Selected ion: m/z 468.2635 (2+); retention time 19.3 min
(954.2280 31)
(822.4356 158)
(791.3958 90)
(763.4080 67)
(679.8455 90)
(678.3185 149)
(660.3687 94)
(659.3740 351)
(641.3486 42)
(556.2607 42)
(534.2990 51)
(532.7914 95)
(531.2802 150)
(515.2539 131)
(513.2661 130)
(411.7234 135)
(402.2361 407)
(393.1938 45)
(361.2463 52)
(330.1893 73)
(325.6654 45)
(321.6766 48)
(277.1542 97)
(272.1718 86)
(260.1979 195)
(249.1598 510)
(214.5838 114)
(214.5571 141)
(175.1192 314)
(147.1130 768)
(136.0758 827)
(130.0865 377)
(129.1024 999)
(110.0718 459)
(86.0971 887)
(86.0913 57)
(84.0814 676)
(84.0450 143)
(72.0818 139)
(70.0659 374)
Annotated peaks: 147.1130 is y1+ +K, 402.2361 is y4+ +PSA, 531.2802 is y5+ +E, 659.3740 is y6+ +K, 330.1893 is y6++, 822.4356 is y7+ +Y, 411.7234 is y7++, 277.1542 is b2+ +LY, 534.2990 is b4+ +KE, 129.1024 is y1-H2O+, 130.0865 is y1-NH3+, 513.2661 is y5-H2O+, 321.6766 is y6-NH3++, 249.1598 is a2+, 70.0659 is imm. P, 84.0450 is imm. E-H2O, 84.0814 is imm. K-NH3, 86.0971 is imm. L/I, 136.0758 is imm. Y
Best match: LYKEPSAK
Assignment confidence: 0.99
Mods: none; Formula: C43H70N10O13; Precursor mass error: +0.1 ppm; Intensity explained: 74%; Cleavages seen: 5 of 7; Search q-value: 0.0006

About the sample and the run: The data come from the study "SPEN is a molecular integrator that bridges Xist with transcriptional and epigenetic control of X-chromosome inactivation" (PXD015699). The sample was obtained from Mus musculus. Sample conditions: material: nuclear extract; extract: GFP-trap immunoprecipitate. The digestion used trypsin. Instrument = Q Exactive HF-X; fragmentation = HCD.